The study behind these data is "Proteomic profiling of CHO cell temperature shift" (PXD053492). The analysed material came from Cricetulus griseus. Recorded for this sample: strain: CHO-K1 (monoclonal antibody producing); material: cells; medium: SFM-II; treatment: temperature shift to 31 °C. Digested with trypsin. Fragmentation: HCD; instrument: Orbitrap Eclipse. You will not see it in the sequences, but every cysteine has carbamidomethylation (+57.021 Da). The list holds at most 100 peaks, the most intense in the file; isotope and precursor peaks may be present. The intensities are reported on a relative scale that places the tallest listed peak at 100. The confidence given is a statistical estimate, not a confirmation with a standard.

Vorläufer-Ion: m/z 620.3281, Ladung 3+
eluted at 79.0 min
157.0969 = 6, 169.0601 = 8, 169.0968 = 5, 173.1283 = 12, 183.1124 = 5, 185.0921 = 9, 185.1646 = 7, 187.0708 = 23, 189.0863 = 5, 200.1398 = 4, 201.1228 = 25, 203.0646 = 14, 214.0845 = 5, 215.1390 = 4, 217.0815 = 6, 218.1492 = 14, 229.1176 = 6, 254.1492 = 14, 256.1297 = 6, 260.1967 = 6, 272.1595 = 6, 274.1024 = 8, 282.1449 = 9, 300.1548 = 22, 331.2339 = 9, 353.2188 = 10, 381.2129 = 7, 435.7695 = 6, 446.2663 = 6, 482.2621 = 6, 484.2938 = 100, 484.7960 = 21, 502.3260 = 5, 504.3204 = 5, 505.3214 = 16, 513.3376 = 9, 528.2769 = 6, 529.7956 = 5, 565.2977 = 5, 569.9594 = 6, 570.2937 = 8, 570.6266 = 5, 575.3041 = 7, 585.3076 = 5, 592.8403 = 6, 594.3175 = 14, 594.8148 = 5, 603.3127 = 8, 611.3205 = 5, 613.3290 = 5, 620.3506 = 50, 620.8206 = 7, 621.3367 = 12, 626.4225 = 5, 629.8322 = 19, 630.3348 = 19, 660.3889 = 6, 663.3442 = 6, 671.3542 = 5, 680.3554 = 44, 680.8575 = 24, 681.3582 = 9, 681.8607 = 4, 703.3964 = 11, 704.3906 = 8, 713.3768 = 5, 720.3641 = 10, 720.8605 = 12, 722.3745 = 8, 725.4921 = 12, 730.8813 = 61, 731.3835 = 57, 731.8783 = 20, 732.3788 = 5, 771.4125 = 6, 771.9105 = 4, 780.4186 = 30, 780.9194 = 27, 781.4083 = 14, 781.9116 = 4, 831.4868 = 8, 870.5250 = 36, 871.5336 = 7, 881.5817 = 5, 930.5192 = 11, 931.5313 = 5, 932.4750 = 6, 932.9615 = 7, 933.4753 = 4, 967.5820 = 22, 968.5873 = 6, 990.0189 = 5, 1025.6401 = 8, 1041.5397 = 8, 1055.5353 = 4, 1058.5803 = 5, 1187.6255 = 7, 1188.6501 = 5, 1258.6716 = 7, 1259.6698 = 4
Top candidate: EGIVTTAEQNIKEDIAK (confidence 99%)
Mass error: -3.2 ppm
Cleavages seen: 13 of 16
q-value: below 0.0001
Measured neutral mass: 1857.962 Da
Peaks accounted for: [(169.0601, "b2-18"), (187.0708, "b2"), (200.1398, "y2-18"), (201.1228, "y2-17"), (218.1492, "y2"), (229.1176, "DI internal"), (272.1595, "a3"), (282.1449, "b3-18"), (300.1548, "b3"), (331.2339, "y3"), (381.2129, "b4-18"), (446.2663, "y4"), (482.2621, "b5-18"), (529.7956, "y9^2+"), (575.3041, "y5"), (585.3076, "y10-18^2+"), (594.3175, "y10^2+"), (594.8148, "y10^2+ iso1"), (629.8322, "y11^2+"), (630.3348, "y11^2+ iso1"), (671.3542, "y12-18^2+"), (680.3554, "y12^2+"), (680.8575, "y12^2+ iso1"), (681.3582, "y12^2+ iso2"), (681.8607, "y12^2+ iso3"), (703.3964, "y6"), (722.3745, "y13-17^2+"), (730.8813, "y13^2+"), (731.3835, "y13^2+ iso1"), (771.4125, "y14-18^2+"), (771.9105, "y14-18^2+ iso1"), (780.4186, "y14^2+"), (780.9194, "y14^2+ iso1"), (930.5192, "y8"), (1058.5803, "y9"), (1187.6255, "y10"), (1258.6716, "y11"), (1259.6698, "y11 iso1")]